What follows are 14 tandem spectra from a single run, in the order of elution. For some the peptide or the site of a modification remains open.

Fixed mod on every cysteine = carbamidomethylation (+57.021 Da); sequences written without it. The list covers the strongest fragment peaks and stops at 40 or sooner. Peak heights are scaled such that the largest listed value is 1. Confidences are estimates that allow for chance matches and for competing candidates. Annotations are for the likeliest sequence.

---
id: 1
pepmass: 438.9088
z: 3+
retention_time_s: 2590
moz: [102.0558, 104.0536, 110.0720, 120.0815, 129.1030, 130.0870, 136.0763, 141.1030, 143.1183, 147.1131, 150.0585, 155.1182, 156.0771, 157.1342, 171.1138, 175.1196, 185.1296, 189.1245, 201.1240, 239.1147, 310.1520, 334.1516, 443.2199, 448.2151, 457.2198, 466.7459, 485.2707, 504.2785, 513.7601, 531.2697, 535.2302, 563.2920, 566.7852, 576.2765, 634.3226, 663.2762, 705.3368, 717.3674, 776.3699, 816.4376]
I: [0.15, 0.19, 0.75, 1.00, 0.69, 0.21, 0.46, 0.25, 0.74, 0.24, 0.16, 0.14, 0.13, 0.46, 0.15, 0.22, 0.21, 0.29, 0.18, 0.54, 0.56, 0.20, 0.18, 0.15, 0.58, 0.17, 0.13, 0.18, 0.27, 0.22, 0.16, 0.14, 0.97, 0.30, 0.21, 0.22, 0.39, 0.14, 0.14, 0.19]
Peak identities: 189.1245 [y(2) +LG] | 239.1147 [b(2) +TH] | 310.1520 [b(3) +A] | 776.3699 [b(9)] | 457.2198 [b(10)^2 +H] | 513.7601 [b(11)^2 +I] | 563.2920 [b(12)^2 +V] | 171.1138 [y(2)-H2O] | 448.2151 [b(10)-H2O^2] | 110.0720 [immonium H]
Call: THAPPGGASHIVLG at M+1 - very likely
Modifications: none
Molecular formula: C58H92N18O17
Source protein: Microtubule-associated protein Jupiter (NEMVEDRAFT_v1g246076, A7SLR0)
Residues: 167-180
Species: Nematostella vectensis
Measured neutral mass: 1313.705 Da (M+1 peak)

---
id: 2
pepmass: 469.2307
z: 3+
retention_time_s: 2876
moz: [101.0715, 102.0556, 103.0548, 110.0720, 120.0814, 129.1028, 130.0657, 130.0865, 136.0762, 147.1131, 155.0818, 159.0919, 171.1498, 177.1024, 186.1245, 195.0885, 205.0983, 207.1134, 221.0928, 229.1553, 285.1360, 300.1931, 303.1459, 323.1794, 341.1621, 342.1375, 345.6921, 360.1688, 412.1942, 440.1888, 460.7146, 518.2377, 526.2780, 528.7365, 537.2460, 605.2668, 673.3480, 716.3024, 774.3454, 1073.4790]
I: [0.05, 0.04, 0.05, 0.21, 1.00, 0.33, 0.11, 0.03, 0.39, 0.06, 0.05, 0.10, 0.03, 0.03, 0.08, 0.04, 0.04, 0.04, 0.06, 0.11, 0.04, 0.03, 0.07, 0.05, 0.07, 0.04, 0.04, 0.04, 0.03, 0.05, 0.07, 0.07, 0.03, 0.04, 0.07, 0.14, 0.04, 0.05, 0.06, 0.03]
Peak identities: 303.1459 [y(2) +HF] | 360.1688 [y(3) +G] | 518.2377 [y(5) +GT] | 605.2668 [y(6) +S] | 1073.4790 [y(10)] | 537.2460 [y(10)^2] | 205.0983 [b(2) +FG] | 673.3480 [b(6)] | 285.1360 [y(2)-H2O] | 716.3024 [y(7)-NH3] | 528.7365 [y(10)-NH3^2] | 207.1134 [b(4)-NH3^2] | 177.1024 [a(2)] | 155.0818 [PG internal] | 186.1245 [GK internal] | 195.0885 [GH internal] | 341.1621 [PGW internal] | 101.0715 [immonium Q] | 110.0720 [immonium H] | 120.0814 [immonium F] | 159.0919 [immonium W]
Call: FGKPGWQSGTGHF - near certain
Modifications: none
Molecular formula: C66H88N18O17
Error: +9.1 ppm
Source protein: SCP domain-containing protein (NEMVEDRAFT_v1g214210, A7SLP0)
Residues: 87-99
Species: Nematostella vectensis
Measured neutral mass: 1404.670 Da
Cleavage: one end was not made by the enzyme

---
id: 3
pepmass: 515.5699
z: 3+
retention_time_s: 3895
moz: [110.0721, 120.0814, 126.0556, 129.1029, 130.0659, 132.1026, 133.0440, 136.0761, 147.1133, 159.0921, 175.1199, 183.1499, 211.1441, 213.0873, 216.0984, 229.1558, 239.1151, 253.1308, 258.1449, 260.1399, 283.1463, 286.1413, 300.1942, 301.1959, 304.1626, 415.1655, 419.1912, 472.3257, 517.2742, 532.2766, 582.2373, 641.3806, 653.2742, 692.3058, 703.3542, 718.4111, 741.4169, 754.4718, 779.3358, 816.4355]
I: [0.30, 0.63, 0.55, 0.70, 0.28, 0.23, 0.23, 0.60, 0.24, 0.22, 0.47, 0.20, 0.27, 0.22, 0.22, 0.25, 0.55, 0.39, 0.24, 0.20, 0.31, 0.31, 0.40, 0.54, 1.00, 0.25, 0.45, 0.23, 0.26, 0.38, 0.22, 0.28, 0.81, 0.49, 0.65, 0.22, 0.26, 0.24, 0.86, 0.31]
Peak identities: 175.1199 [y(1) +R] | 304.1626 [y(2) +E] | 419.1912 [y(3) +D] | 692.3058 [y(5) +IC] | 779.3358 [y(6) +S] | 120.0814 [immonium F] | 133.0440 [immonium C(cam)]
Call: KPSSFMSSICDER at M+1 - very likely
Modifications: only the fixed ones
Molecular formula: C63H102N18O23S2
Source protein: ATP-citrate synthase (NEMVEDRAFT_v1g211386, A7SFA3)
Residues: 817-829
Species: Nematostella vectensis
Measured neutral mass: 1543.688 Da (M+1 peak)

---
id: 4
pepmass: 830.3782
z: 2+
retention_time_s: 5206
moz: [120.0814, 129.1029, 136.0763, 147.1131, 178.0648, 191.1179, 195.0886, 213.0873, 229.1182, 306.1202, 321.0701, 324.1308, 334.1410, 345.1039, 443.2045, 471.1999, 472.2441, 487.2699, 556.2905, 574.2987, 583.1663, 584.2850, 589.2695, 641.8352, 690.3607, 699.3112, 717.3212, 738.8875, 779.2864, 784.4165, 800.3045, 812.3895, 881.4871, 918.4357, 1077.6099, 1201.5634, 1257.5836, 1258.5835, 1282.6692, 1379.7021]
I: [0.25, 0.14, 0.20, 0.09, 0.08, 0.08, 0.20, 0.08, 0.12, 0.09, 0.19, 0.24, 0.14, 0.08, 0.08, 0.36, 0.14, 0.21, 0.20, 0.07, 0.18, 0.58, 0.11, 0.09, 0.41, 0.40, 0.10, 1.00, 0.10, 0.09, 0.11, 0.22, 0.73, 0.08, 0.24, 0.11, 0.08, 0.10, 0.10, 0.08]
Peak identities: 147.1131 [y(1) +K] | 487.2699 [y(4) +PGW] | 574.2987 [y(5) +S] | 1257.5836 [y(12)] | 129.1029 [y(1)-H2O] | 556.2905 [y(5)-H2O] | 1258.5835 [y(12) iso1]
Call: GDIDGPDADIDSPGWK at M+2 - very likely
Modifications: none
Molecular formula: C71H104N18O28
Source protein: Neuroblast differentiation-associated protein AHNAK-like (NEMVEDRAFT_v1g192832, A7SRT1)
Residues: 352-367
Species: Nematostella vectensis
Measured neutral mass: 1658.742 Da (M+2 peak)

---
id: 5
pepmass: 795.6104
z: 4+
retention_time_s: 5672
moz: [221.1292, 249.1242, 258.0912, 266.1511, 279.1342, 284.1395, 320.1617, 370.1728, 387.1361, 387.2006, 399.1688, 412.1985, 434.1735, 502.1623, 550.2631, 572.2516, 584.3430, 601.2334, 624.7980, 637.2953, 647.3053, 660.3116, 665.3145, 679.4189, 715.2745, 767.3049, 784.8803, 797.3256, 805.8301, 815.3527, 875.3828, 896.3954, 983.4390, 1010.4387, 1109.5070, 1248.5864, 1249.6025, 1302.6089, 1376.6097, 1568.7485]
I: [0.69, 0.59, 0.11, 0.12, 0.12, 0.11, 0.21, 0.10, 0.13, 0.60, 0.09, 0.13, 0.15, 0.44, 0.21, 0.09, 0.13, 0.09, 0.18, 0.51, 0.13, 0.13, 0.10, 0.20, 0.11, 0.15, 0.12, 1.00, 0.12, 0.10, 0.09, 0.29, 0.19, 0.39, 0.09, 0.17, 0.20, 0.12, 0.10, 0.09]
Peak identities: 387.2006 [y(3) +PDR] | 550.2631 [y(4) +Y] | 637.2953 [y(5) +S] | 797.3256 [y(6) +C] | 399.1688 [y(6)^2] | 896.3954 [y(7) +V] | 1010.4387 [y(8) +N] | 1109.5070 [y(9) +V] | 805.8301 [y(13)^2] | 249.1242 [b(2) +TF] | 320.1617 [b(3) +A] | 1302.6089 [b(11)] | 370.1728 [y(3)-NH3] | 221.1292 [a(2)] | 258.0912 [PC internal] | 266.1511 [PAP internal] | 284.1395 [PW internal] | 387.1361 [PCE internal] | 412.1985 [PWQ internal] | 502.1623 [PCED internal] | 601.2334 [PCEDV internal] | 715.2745 [PCEDVN internal] | 815.3527 [PWQCDK internal]
Call: TFAPWQCDKPAPPAPCEDVNVCSYPDR at M+2 - very likely
Modifications: only the fixed ones
Molecular formula: C138H201N37O44S3
Source protein: NodB homology domain-containing protein (NEMVEDRAFT_v1g140878, A7T0W4)
Residues: 305-331
Species: Nematostella vectensis
Measured neutral mass: 3178.412 Da (M+2 peak)

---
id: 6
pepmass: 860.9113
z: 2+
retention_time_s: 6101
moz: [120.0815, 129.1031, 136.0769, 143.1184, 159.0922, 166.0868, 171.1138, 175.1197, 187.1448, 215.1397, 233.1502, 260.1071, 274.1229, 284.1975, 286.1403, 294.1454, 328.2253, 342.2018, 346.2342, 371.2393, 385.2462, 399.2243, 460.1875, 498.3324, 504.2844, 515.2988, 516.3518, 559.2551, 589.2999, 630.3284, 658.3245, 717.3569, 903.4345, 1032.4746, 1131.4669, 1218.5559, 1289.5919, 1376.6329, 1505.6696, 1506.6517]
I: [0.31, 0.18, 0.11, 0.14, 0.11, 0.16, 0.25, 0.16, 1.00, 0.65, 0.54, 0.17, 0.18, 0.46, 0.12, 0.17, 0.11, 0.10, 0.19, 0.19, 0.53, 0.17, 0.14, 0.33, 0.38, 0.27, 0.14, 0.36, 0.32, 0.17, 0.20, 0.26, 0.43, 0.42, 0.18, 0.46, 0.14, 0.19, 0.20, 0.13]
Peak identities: 175.1197 [y(1) +R] | 371.2393 [y(3) +PV] | 515.2988 [y(5) +GS] | 630.3284 [y(6) +D] | 717.3569 [y(7) +S] | 903.4345 [y(8) +W] | 1032.4746 [y(9) +E] | 1218.5559 [y(10) +W] | 1289.5919 [y(11) +A] | 1376.6329 [y(12) +S] | 1505.6696 [y(13) +E] | 215.1397 [b(2) +TI] | 187.1448 [a(2)] | 159.0922 [immonium W]
Call: TIESAWEWSDGSPVR at M+1 - near certain
Modifications: none
Molecular formula: C76H110N20O26
Source protein: Macrophage mannose receptor 1-like (NEMVEDRAFT_v1g196785, A7RGD7)
Residues: 1011-1025
Species: Nematostella vectensis
Measured neutral mass: 1719.808 Da (M+1 peak)

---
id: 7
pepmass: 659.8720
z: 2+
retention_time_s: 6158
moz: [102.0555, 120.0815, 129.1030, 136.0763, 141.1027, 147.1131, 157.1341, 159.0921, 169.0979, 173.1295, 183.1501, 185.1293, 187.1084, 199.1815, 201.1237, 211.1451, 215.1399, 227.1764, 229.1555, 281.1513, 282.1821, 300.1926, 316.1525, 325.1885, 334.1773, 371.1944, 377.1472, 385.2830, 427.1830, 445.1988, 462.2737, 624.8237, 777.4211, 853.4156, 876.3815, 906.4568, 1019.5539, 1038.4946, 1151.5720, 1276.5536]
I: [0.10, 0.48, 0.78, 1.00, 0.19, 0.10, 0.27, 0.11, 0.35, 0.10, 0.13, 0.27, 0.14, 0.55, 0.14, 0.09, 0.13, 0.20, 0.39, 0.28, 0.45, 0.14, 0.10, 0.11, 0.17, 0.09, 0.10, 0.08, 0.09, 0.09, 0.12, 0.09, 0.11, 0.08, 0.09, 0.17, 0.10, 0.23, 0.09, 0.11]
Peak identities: 229.1555 [y(2) +PL] | 185.1293 [b(2) +IA] | 371.1944 [b(4) +EG] | 211.1451 [y(2)-H2O] | 157.1341 [a(2)] | 316.1525 [SDL internal] | 334.1773 [GLY internal] | 102.0555 [immonium E] | 136.0763 [immonium Y]
Call: IAEGLYSDLKPL - toss-up
Measured neutral mass: 1317.729 Da

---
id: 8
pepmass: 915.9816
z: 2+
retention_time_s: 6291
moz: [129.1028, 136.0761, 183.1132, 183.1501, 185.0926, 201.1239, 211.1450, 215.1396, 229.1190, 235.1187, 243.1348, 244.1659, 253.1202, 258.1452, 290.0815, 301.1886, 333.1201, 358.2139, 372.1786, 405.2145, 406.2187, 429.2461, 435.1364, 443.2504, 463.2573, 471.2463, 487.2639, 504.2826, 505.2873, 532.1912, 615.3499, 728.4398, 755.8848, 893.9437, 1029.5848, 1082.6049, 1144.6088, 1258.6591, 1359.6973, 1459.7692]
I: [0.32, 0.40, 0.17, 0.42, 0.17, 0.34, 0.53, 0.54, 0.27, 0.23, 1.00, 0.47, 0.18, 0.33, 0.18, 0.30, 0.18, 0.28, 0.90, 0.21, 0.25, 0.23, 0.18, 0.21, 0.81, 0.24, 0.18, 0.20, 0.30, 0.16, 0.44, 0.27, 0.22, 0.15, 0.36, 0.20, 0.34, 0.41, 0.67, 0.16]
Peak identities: 244.1659 [y(2) +PK] | 301.1886 [y(3) +G] | 429.2461 [y(4) +Q] | 615.3499 [y(6) +SV] | 728.4398 [y(7) +L] | 1029.5848 [y(10) +LGM] | 1144.6088 [y(11) +D] | 1258.6591 [y(12) +N] | 1359.6973 [y(13) +T] | 243.1348 [b(2) +LE] | 372.1786 [b(3) +E] | 471.2463 [b(4) +V] | 129.1028 [y(1)-H2O] | 215.1396 [a(2)] | 443.2504 [a(4)] | 183.1132 [VT-H2O internal] | 201.1239 [VT internal] | 229.1190 [EV internal]
Call: LEEVTNDLGMLSVQGPK at M+1 - near certain
Modifications: none
Molecular formula: C78H132N20O28S
Source protein: Sarcosine dehydrogenase, mitochondrial (NEMVEDRAFT_v1g174872, A7SVT6)
Residues: 668-684
Species: Nematostella vectensis
Measured neutral mass: 1829.949 Da (M+1 peak)

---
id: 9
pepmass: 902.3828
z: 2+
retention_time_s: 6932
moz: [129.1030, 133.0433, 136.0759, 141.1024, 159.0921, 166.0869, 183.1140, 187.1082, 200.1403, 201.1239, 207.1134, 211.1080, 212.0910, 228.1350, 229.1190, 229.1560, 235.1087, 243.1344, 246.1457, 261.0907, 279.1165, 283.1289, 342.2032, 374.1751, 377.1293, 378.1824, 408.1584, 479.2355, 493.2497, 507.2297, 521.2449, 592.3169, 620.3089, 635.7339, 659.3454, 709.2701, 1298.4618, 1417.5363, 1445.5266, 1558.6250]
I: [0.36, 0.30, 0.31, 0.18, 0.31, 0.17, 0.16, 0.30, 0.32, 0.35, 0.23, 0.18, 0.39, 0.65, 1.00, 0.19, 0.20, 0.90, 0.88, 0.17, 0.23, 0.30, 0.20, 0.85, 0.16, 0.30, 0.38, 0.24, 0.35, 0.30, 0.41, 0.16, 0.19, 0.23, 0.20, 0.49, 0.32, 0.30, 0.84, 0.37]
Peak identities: 246.1457 [y(2) +NL] | 235.1087 [b(2) +FS] | 1298.4618 [b(11)] | 1445.5266 [b(12) +F] | 1558.6250 [b(13) +I] | 228.1350 [y(2)-H2O] | 229.1190 [y(2)-NH3] | 342.2032 [y(3)-NH3] | 377.1293 [b(3)-H2O] | 207.1134 [a(2)] | 1417.5363 [a(12)] | 133.0433 [immonium C(cam)]
Call: FSCDFEHGTCGFINL - very likely
Modifications: only the fixed ones
Molecular formula: C79H110N20O25S2
Error: +6.5 ppm
Source protein: Trypsin-containing gene product B (trypsinB, A0A1T4JH32)
Residues: 387-401
Species: Nematostella vectensis
Measured neutral mass: 1802.751 Da
Cleavage: one end was not made by the enzyme

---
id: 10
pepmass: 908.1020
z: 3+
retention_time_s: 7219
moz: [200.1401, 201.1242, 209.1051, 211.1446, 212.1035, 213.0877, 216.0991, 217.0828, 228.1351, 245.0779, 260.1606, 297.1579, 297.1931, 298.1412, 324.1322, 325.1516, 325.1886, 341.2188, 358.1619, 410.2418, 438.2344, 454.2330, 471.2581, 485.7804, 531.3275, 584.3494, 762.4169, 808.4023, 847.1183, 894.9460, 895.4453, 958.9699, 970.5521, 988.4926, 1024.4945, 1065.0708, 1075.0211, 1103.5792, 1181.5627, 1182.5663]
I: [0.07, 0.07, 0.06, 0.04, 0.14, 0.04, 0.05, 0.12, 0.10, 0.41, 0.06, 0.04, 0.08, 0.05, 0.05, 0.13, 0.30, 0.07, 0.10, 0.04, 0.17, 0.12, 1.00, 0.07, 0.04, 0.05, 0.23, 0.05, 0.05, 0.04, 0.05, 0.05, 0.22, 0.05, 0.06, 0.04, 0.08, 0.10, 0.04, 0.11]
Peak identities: 531.3275 [y(4)] | 970.5521 [y(8)] | 485.7804 [y(8)^2] | 894.9460 [y(16)^2] | 958.9699 [y(17)^2 +Q] | 1024.4945 [y(18)^2 +M] | 1075.0211 [y(19)^2 +T] | 1182.5663 [y(21)^2 +SQ] | 245.0779 [b(2) +DE] | 358.1619 [b(3) +I] | 217.0828 [a(2)] | 895.4453 [y(16)^2 iso1]
Call: DEISQTMQSSLDEATDPWGVKVER at M+1 - very likely
Modifications: none
Molecular formula: C114H181N31O44S
Source protein: Band 7 domain-containing protein (NEMVEDRAFT_v1g164373, A7RZ15)
Residues: 167-190
Species: Nematostella vectensis
Measured neutral mass: 2721.284 Da (M+1 peak)

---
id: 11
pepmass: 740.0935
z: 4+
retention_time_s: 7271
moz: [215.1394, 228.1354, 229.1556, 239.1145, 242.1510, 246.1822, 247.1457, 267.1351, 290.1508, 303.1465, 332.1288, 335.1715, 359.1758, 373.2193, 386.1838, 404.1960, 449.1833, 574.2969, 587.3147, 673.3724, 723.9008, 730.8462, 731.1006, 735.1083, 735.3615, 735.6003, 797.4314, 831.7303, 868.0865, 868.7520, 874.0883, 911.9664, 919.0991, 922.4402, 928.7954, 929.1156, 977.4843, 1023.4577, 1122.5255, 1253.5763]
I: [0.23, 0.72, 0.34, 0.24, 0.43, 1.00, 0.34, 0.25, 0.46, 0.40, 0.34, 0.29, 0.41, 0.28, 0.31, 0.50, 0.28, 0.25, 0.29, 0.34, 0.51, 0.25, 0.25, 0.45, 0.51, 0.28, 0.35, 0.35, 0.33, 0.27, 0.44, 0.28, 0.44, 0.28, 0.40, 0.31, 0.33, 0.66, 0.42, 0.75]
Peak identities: 246.1822 [y(2) +VK] | 673.3724 [y(12)^2] | 723.9008 [y(13)^2 +T] | 797.4314 [y(14)^2 +F] | 911.9664 [y(16)^2 +ND] | 977.4843 [y(17)^2 +M] | 831.7303 [y(21)^3] | 919.0991 [y(23)^3 +MM] | 332.1288 [b(3) +AEM] | 229.1556 [y(2)-NH3] | 359.1758 [LMN internal]
Call: AEMMCEHLMNDFTGTSEVLRDLEVK at M+2 - very likely
Modifications: only the fixed ones
Molecular formula: C123H199N33O43S4
Source protein: Tropomyosin (NEMVEDRAFT_v1g210012, A7SC63)
Residues: 150-174
Species: Nematostella vectensis
Measured neutral mass: 2956.345 Da (M+2 peak)

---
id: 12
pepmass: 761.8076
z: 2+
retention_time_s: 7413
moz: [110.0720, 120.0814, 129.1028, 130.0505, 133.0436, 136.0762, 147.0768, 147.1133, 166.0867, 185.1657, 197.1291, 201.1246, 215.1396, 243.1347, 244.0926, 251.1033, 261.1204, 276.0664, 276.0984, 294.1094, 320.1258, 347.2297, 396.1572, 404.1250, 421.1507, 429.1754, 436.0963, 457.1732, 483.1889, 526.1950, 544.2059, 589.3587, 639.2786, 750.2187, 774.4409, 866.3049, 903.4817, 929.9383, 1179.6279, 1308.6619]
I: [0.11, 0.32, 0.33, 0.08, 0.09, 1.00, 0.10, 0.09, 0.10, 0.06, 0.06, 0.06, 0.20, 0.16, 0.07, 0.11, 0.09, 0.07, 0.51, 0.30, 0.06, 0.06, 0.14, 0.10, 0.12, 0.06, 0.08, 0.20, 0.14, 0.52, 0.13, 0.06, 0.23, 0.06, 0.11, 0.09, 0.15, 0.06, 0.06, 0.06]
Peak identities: 147.0768 [y(1) +Q] | 261.1204 [y(2) +N] | 421.1507 [y(3) +C] | 294.1094 [b(2) +(carb)-SY] | 457.1732 [b(3) +Y] | 544.2059 [b(4) +S] | 130.0505 [y(1)-NH3] | 244.0926 [y(2)-NH3] | 404.1250 [y(3)-NH3] | 750.2187 [y(6)-NH3] | 276.0984 [b(2)-H2O] | 526.1950 [b(4)-H2O] | 639.2786 [b(5)-H2O] | 429.1754 [a(3)] | 201.1246 [SI internal] | 251.1033 [YS internal] | 276.0664 [DC internal] | 436.0963 [DCC internal] | 133.0436 [immonium C(cam)] | 136.0762 [immonium Y]
Call: (carb)-SYYSIVADCCNQ - very likely
Modifications: carbamylation on the N-terminus
Molecular formula: C62H91N17O24S2
Error: +9.3 ppm
Measured neutral mass: 1521.601 Da

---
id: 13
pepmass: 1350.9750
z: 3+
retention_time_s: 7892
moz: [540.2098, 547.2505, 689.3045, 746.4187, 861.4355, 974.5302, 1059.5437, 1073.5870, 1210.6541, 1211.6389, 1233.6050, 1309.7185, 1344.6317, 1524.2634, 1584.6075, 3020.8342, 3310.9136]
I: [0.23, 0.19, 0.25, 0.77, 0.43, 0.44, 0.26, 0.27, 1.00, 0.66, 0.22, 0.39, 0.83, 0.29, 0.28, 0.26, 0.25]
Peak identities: 746.4187 [y(7)] | 861.4355 [y(8) +D] | 974.5302 [y(9) +L] | 1073.5870 [y(10) +V] | 1210.6541 [y(11) +H] | 1309.7185 [y(12) +V] | 1524.2634 [y(26)^2] | 540.2098 [b(5)] | 1344.6317 [p-NH3^3]
Call: HSEDAFEWYVN(deam)NMHHEEDELILVHVLDSAAIQTR at M+2 - long shot; alternatively HSEDAFEWYVNN(deam)MHHEEDELILVHVLDSAAIQTR at M+2 - long shot
Measured neutral mass: 4049.903 Da (M+2 peak)

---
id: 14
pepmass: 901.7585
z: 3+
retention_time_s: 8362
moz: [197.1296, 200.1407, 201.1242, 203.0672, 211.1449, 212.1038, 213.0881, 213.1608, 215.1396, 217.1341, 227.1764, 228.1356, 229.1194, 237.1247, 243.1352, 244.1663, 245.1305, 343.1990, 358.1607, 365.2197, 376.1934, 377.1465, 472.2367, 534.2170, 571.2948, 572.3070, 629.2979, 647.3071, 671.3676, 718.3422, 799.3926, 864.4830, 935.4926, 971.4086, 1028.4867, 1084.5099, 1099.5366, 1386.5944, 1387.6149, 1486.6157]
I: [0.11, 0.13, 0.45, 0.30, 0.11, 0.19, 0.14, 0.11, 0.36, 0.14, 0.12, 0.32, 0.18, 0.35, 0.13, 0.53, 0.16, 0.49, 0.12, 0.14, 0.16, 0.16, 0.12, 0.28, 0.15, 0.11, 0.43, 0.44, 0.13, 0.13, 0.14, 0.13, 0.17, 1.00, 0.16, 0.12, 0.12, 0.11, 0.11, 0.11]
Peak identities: 237.1247 [y(2) +AF] | 365.2197 [y(3) +K] | 1386.5944 [y(12)] | 1028.4867 [y(18)^2] | 203.0672 [b(2) +SD] | 534.2170 [b(5) +SPF] | 647.3071 [b(6) +L] | 629.2979 [b(6)-H2O] | 377.1465 [DFN internal] | 571.2948 [PITCV internal]
Call: SDSPFLPITCVVEGNETDDFNKAF at M+1 - very likely
Modifications: only the fixed ones
Molecular formula: C119H176N28O42S
Source protein: Gelsolin-like domain-containing protein (NEMVEDRAFT_v1g98719, A7RZ87)
Residues: 348-371
Species: Nematostella vectensis
Measured neutral mass: 2702.254 Da (M+1 peak)

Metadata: The biological material was derived from Nematostella vectensis. Three female polyps per tube frozen in liquid nitrogen, lysed in 8 M urea/400 mM ammonium bicarbonate, centrifuged, BCA assay; 10 µg protein analysed by LC-MS/MS on Q Exactive Plus, label-free quantification, technical triplicates. Sample conditions: material: whole polyps (3 females pooled); strain: North Carolina population; treatment: control (20 °C, normal conditions). Protein digestion was performed with trypsin. Spectra were acquired by HCD fragmentation.